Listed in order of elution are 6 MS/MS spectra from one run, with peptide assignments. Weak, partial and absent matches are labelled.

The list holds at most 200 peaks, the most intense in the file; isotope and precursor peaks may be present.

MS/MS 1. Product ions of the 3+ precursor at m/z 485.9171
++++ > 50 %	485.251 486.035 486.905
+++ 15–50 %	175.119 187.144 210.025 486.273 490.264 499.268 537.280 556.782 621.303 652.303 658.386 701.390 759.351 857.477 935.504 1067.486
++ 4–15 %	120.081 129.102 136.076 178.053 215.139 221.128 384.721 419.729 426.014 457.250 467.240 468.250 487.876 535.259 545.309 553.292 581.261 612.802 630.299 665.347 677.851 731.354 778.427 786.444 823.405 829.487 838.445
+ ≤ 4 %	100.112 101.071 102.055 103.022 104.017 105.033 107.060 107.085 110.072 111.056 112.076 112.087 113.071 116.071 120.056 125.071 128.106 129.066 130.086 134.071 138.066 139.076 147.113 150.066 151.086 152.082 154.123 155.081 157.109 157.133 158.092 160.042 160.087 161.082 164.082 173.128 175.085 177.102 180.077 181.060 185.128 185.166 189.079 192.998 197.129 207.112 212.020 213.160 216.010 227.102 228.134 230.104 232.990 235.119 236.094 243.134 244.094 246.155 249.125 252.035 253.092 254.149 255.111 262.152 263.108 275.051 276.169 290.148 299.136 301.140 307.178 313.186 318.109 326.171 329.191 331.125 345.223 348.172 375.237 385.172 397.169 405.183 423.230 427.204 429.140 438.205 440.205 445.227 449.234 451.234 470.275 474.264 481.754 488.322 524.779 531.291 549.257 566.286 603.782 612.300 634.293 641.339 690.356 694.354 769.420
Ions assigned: 102.055 = imm(E), 110.072 = imm(H), 112.087 = imm(R-17), 157.109 = y1-18, 158.092 = y1-17, 175.119 = y1, 187.144 = a2, 197.129 = b2-18, 215.139 = b2, 290.148 = y2, 326.171 = b3-18, 427.204 = y3, 490.264 = y7-18^2, 499.268 = y7^2, 556.782 = y8^2, 612.300 = y9-18^2, 612.802 = y9-18^2+i, 621.303 = y9^2, 665.347 = y5-17, 677.851 = y10^2, 778.427 = y6-17
Candidates, best first:
1. TLEDW[Oxidation]LVRHDR [75%]
Observed mass: 1454.729 Da

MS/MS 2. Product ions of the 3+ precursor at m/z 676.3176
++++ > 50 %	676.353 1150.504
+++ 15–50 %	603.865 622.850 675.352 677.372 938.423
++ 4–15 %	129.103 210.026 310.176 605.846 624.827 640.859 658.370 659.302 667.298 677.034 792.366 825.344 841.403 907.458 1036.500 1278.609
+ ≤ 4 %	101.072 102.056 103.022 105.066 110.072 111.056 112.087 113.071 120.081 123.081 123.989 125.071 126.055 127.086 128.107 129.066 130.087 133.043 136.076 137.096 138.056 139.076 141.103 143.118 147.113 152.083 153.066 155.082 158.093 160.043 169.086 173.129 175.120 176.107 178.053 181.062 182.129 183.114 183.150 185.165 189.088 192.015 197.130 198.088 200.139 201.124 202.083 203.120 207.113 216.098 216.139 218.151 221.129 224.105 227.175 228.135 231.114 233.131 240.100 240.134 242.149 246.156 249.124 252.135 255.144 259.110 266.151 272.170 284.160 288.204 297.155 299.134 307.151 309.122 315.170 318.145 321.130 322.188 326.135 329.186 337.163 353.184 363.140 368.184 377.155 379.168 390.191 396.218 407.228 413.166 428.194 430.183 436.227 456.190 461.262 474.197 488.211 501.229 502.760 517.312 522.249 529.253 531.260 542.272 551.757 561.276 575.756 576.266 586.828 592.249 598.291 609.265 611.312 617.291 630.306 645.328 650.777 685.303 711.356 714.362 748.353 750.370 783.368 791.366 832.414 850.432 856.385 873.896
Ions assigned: 101.072 = imm(Q), 102.056 = imm(E), 112.087 = imm(R-17), 120.081 = imm(F), 158.093 = y1-17, 173.129 = internal LS-28, 175.120 = y1, 183.114 = internal LS-18, 189.088 = internal TS, 198.088 = internal SQ-18, 200.139 = internal AK, 201.124 = internal LS, 216.098 = internal SQ, 221.129 = a2, 228.135 = internal QV, 231.114 = b2-18, 249.124 = b2, 297.155 = internal SQV-18, 315.170 = internal SQV, 318.145 = b3-18, 575.756 = y9^2, 609.265 = y4, 645.328 = b12^2, 825.344 = y6, 938.423 = y7, 1150.504 = y9, 1278.609 = y10
Candidates, best first:
1. FTSQVDAKPDLSEW[Dioxidation]TDR [85%]
Matched intensity: 30% | Cleavages seen: 8 of 16 | Observed mass: 2025.931 Da

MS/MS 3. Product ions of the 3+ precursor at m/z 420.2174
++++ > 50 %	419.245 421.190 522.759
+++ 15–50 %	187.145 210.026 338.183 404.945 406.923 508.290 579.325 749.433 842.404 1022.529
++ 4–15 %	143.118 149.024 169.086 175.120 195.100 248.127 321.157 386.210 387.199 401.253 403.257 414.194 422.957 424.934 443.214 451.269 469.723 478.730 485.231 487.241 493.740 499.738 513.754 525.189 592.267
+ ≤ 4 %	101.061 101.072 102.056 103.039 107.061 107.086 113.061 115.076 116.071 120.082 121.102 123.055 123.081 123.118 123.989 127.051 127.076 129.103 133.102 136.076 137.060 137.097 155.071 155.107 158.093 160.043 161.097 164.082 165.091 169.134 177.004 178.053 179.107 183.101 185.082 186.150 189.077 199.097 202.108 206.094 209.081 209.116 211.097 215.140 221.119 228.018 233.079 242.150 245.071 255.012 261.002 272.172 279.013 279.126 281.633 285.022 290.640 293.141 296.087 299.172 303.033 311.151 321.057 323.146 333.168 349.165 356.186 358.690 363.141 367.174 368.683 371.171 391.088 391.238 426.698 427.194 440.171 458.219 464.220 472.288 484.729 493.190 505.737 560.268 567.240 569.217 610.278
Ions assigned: 136.076 = imm(Y), 158.093 = y1-17, 175.120 = y1, 187.145 = a2, 215.140 = b2, 242.150 = internal GIA, 296.087 = internal ASD[Cation:Na], 299.172 = internal GIAG, 321.157 = y2-17, 338.183 = y2, 451.269 = y3, 478.730 = y9-17^2, 487.241 = y9^2, 508.290 = y4, 513.754 = y10-18^2, 522.759 = y10^2, 567.240 = b6, 579.325 = y5, 749.433 = y7
Candidates, best first:
1. TIASDGIAGLYR with a sodium ion in place of a proton (+21.982 Da); the site is not settled [90%]
Observed mass: 1257.630 Da

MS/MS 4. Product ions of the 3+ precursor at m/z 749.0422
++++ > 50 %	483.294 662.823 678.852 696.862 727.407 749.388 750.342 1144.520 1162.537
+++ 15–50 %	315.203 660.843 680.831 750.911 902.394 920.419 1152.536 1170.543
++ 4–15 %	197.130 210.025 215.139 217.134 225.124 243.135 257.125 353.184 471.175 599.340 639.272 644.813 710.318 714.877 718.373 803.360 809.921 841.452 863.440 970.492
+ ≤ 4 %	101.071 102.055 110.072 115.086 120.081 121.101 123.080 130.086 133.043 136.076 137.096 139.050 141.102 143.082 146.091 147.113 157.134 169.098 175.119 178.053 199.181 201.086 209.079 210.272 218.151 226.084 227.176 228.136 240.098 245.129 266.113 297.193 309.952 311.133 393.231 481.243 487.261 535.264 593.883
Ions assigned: 101.071 = imm(Q), 102.055 = a1, 115.086 = internal AA-28, 120.081 = imm(F), 130.086 = y1-17, 141.102 = internal PA-28, 143.082 = internal AA, 147.113 = y1, 169.098 = internal PA, 215.139 = a2, 217.134 = internal PF-28, 218.151 = y2, 225.124 = b2-18, 243.135 = b2, 245.129 = internal PF, 257.125 = internal QQ, 297.193 = y3-18, 315.203 = y3, 353.184 = b3-18, 481.243 = b4-18, 483.294 = y5, 727.407 = y7, 809.921 = y15^2, 841.452 = y8, 902.394 = b8-18, 920.419 = b8, 970.492 = y9, 1144.520 = b10-18, 1162.537 = b10
Candidates, best first:
1. ELQQQAAELEIENPFPAPAK + a sodium ion in place of a proton (+21.982 Da) (site open) [90%]
Observed mass: 2244.105 Da

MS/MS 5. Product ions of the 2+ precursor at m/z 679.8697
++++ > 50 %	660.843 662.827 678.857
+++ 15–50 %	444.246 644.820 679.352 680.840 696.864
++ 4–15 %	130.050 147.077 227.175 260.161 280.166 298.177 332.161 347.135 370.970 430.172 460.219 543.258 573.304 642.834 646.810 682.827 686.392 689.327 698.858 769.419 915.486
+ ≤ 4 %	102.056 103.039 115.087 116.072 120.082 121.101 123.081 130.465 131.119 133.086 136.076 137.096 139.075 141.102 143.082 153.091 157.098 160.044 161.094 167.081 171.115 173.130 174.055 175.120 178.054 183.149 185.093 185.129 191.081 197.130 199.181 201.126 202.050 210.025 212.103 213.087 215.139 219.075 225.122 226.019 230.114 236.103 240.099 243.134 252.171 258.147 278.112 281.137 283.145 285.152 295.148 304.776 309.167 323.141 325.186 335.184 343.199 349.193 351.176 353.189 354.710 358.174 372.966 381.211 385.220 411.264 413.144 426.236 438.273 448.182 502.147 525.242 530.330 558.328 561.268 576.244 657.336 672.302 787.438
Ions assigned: 130.050 = y1-17, 147.077 = y1, 199.181 = a2, 227.175 = b2, 243.134 = y2-17, 260.161 = y2, 426.236 = y4-18, 444.246 = y4, 558.328 = b4, 686.392 = b5, 769.419 = b6-18, 787.438 = b6, 915.486 = b7
Candidates, best first:
1. LLIW[Dioxidation]QTQPSLQ [85%]
Matched intensity: 15% | Cleavages seen: 7 of 10 | Observed mass: 1357.725 Da

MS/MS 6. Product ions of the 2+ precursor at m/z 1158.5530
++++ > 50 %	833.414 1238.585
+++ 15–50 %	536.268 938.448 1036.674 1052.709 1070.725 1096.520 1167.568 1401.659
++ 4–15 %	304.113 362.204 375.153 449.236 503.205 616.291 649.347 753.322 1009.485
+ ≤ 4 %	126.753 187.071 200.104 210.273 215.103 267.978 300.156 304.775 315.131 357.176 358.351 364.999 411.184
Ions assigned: 187.071 = internal DA, 200.104 = internal AQ, 300.156 = internal LDA, 304.113 = b3, 315.131 = internal DAQ, 357.176 = internal QLD, 362.204 = y3, 375.153 = b4, 449.236 = y4, 503.205 = b5, 536.268 = y5, 616.291 = b6, 649.347 = y6, 833.414 = y7-18, 938.448 = y8, 1009.485 = y9, 1096.520 = y10, 1167.568 = y11, 1238.585 = y12, 1401.659 = y13
Candidates, best first:
1. STDAQLDALYAASASW[Oxidation]LSSSQK [75%]
Observed mass: 2315.091 Da

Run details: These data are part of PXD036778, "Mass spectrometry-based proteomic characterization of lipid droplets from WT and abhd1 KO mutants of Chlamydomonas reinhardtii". Derived from Chlamydomonas reinhardtii. Lipid droplets isolated by sucrose gradient flotation from French-press lysed N-starved cells, detergent and salt washed, trypsin digested, nanoLC-MS/MS on Q Exactive HF, label-free. Sample details: material: isolated lipid droplets; treatment: nitrogen starvation; genotype: abhd1-1 knockout. For digestion, trypsin was used. The mass spectrometer used for acquisition was Q Exactive HF.